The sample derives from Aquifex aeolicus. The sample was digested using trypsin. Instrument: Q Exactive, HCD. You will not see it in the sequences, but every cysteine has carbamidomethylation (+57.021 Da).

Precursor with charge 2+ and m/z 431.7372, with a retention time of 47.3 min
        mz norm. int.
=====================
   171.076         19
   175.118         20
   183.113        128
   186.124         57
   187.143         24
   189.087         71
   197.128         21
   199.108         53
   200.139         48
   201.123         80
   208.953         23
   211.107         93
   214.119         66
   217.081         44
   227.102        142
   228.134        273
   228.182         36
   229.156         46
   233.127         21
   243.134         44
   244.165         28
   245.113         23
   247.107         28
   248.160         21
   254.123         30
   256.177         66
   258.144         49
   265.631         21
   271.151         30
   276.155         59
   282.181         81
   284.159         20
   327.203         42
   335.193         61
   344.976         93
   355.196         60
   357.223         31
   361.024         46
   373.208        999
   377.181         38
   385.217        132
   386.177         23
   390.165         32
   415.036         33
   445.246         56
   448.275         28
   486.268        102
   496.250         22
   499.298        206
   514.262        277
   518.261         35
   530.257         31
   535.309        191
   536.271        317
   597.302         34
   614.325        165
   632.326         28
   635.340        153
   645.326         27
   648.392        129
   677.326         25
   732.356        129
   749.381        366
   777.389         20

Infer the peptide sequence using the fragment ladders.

Neutral precursor mass: 861.460 Da, from m/z 431.7372 at charge 2+.

Starting from water plus a proton (19.018), the y series reads from the C-terminus:
y2 276.155: +257.137 = maybe E + K, or R + T; order not shown
y3 373.208: +97.053 = P
y4 536.271: +163.063 = Y
y5 635.340: +99.069 = V
y6 749.381: +114.041 = N
Spacing between the final y ion and MH+: 113.09 = L/I

In the b series, reading runs from the N-terminus and begins at a proton (1.007):
b2 228.134: +227.127 = maybe A + R, or L/I + N, or Q + V; order not shown
b3 327.203: +99.069 = V

The steps fix LNVYP[gap 257.137], where a mass stands for residues that they leave open. L stands for leucine or isoleucine, which have the same mass.

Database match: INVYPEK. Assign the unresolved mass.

EK weighs 257.138, for the gap of 257.137.
Total: 861.460 Da calculated, 861.460 Da from the precursor.

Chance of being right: 99%
Assigned peaks: 186.124: NV-CO internal; 199.108: PE-CO internal; 200.139: a2; 211.107: b2-NH3; 214.119: NV internal; 227.102: PE internal; 228.134: b2; 258.144: y2-H2O; 276.155: y2; 327.203: b3; 355.196: y3-H2O; 373.208: y3; 377.181: NVY internal; 390.165: YPE internal; 518.261: y4-H2O; 536.271: y4; 635.340: y5; 732.356: y6-NH3; 749.381: y6